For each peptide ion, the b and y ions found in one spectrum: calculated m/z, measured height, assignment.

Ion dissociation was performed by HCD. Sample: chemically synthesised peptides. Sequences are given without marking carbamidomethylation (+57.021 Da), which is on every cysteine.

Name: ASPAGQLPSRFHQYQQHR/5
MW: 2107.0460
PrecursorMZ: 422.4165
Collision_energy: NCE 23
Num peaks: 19
159.08 26 b2
175.12 7 y1
312.18 6 y2
366.18 6 y5²⁺
430.21 8 y6²⁺
440.24 6 y3
462.90 5 y10³⁺
495.25 100 y11³⁺
532.94 13 y12³⁺
568.30 12 y4
575.63 3 y13³⁺
594.64 27 y14³⁺
618.32 34 y15³⁺
625.33 3 b7
693.84 1 y10²⁺
731.36 9 y5
742.37 26 y11²⁺
798.91 4 y12²⁺
859.42 3 y6

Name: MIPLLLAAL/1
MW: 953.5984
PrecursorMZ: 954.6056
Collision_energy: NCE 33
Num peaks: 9
203.14 10 y2
245.13 38 b2
274.18 6 y3
342.18 45 b3
387.26 6 y4
455.27 100 b4
568.35 82 b5
681.44 16 b6
752.47 8 b7

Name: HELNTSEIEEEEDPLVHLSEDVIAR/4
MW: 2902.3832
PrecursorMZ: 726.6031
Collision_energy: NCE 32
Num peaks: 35
175.12 17 y1
246.16 4 y2
267.11 12 b2
298.15 3 b5²⁺
359.24 6 y3
380.19 4 b3
406.18 5 b7²⁺
458.31 14 y4
462.72 4 b8²⁺
494.24 10 b4
520.28 22 y9²⁺
527.25 8 b9²⁺
569.81 12 y10²⁺
573.34 9 y5
595.28 14 b5
626.36 6 y11²⁺
674.88 84 y12²⁺
682.32 13 b6
702.38 8 y6
732.40 19 y13²⁺
789.41 36 y7
796.92 21 y14²⁺
811.36 100 b7
861.44 26 y15²⁺
902.49 35 y8
924.44 24 b8
925.96 34 y16²⁺
990.48 29 y17²⁺
1039.55 62 y9
1047.02 7 y18²⁺
1053.48 19 b9
1111.54 4 y19²⁺
1138.62 11 y10
1182.53 6 b10
1348.76 12 y12

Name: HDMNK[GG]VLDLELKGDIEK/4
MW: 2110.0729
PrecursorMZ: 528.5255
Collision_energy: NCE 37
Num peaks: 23
147.11 58 y1
253.09 79 b2
276.16 24 y2
345.20 6 y6²⁺
370.66 28 b5²⁺
384.13 26 b3
389.24 27 y3
401.74 13 y7²⁺
466.26 9 y8²⁺
498.18 45 b4
504.27 9 y4
522.80 44 y9²⁺
561.29 100 y5
580.31 43 y10²⁺
636.86 65 y11²⁺
686.39 19 y12²⁺
689.38 66 y6
740.31 22 b5
802.47 61 y7
839.38 7 b6
931.51 40 y8
1044.59 20 y9
1159.62 21 y10

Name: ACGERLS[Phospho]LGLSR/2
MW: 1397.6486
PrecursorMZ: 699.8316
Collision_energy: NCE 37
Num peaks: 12
175.12 100 y1
232.08 36 b2
262.15 26 y2
289.10 8 b3
375.24 13 y3
418.14 5 b4
432.26 31 y4
545.34 46 y5
574.24 32 b5
584.30 6 y10²⁺
687.32 9 b6
712.34 7 y6

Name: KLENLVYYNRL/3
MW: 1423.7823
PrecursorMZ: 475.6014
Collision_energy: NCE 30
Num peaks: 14
132.10 3 y1
242.19 1 b2
283.16 2 y4²⁺
288.20 1 y2
364.69 9 y5²⁺
371.23 2 b3
402.25 18 y3
485.27 20 b4
565.31 43 y4
598.36 66 b5
697.42 14 b6
728.37 100 y5
827.44 4 y6
860.49 2 b7

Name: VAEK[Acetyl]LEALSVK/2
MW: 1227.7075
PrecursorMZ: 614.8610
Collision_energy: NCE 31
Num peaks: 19
147.11 15 y1
171.11 44 b2
246.18 9 y2
300.16 25 b3
333.21 31 y3
446.30 16 y4
465.29 18 y8²⁺
470.26 14 b4
517.33 31 y5
529.81 10 y9²⁺
565.33 16 y10²⁺
583.34 4 b5
646.38 67 y6
712.39 3 b6
759.46 100 y7
783.42 5 b7
929.57 48 y8
1058.61 48 y9
1129.65 18 y10

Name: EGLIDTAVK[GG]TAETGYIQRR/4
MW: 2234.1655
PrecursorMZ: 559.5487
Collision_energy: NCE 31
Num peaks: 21
175.12 10 y1
187.07 9 b2
300.16 8 b3
413.24 4 b4
447.25 22 y7²⁺
479.59 27 y11³⁺
511.77 28 y8²⁺
512.61 20 y12³⁺
536.29 15 y13³⁺
547.29 49 y9²⁺
569.98 13 y14³⁺
597.81 100 y10²⁺
608.32 22 y15³⁺
629.31 4 b6
646.01 9 y16³⁺
700.35 7 b7
718.88 58 y11²⁺
768.42 33 y12²⁺
803.94 29 y13²⁺
854.46 17 y14²⁺
911.97 12 y15²⁺

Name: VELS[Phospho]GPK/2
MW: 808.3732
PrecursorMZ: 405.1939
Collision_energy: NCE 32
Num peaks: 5
147.11 100 y1
229.12 30 b2
244.17 60 y2
301.19 30 y3
710.31 8 y6

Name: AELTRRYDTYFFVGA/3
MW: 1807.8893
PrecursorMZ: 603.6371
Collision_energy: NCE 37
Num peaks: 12
147.08 72 y2
201.09 10 b2
246.14 6 y3
503.26 72 b8²⁺
540.28 3 y5
553.78 15 b9²⁺
571.32 2 b5
635.31 54 b10²⁺
708.85 100 b11²⁺
782.38 71 b12²⁺
831.92 7 b13²⁺
860.43 6 b14²⁺

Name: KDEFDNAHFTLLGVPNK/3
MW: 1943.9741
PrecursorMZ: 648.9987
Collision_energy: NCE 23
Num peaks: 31
147.11 14 y1
244.13 9 b2
261.16 8 y2
358.21 100 y3
373.17 2 b3
457.28 6 y4
479.21 59 b8²⁺
514.30 37 y5
520.24 3 b4
552.74 41 b9²⁺
563.32 15 y10²⁺
598.84 2 y11²⁺
603.26 42 b10²⁺
627.38 29 y6
635.27 12 b5
655.86 20 y12²⁺
659.81 33 b11²⁺
713.38 6 y13²⁺
716.35 38 b12²⁺
740.47 18 y7
744.86 46 b13²⁺
786.91 12 y14²⁺
794.39 54 b14²⁺
820.35 13 b7
841.51 33 y8
842.92 6 b15²⁺
851.43 18 y15²⁺
899.94 5 b16²⁺
908.95 58 y16²⁺
957.41 8 b8
988.58 30 y9

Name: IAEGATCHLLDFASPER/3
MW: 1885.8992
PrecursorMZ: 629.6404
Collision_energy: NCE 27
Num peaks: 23
175.12 3 y1
185.13 30 b2
314.17 4 b3
401.21 9 y3
488.25 13 y4
559.28 10 y5
591.28 4 b11²⁺
592.81 4 y10²⁺
672.82 5 y11²⁺
706.35 14 y6
723.35 12 y12²⁺
758.86 8 y13²⁺
787.38 56 y14²⁺
821.38 18 y7
840.37 4 b8
851.90 100 y15²⁺
887.41 89 y16²⁺
934.46 13 y8
953.45 2 b9
1047.55 9 y9
1181.56 2 b11
1184.61 4 y10
1344.64 2 y11

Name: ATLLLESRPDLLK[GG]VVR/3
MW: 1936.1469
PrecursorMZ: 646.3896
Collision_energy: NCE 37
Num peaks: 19
173.09 9 b2
175.12 11 y1
274.19 3 y2
286.18 6 b3
373.26 3 y3
399.26 3 b4
527.32 2 y8²⁺
605.37 3 y9²⁺
615.39 4 y4
648.89 45 y10²⁺
713.41 45 y11²⁺
728.48 4 y5
769.95 100 y12²⁺
826.50 77 y13²⁺
841.56 17 y6
883.04 35 y14²⁺
933.56 3 y15²⁺
956.59 2 y7
1053.64 21 y8

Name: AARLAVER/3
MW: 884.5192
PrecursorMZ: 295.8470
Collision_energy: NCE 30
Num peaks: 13
143.08 4 b2
150.09 3 b3²⁺
175.12 72 y1
202.12 2 y3²⁺
299.18 44 b3
304.16 55 y2
372.23 19 y6²⁺
403.23 47 y3
407.75 100 y7²⁺
412.27 25 b4
474.27 26 y4
483.30 22 b5
587.35 27 y5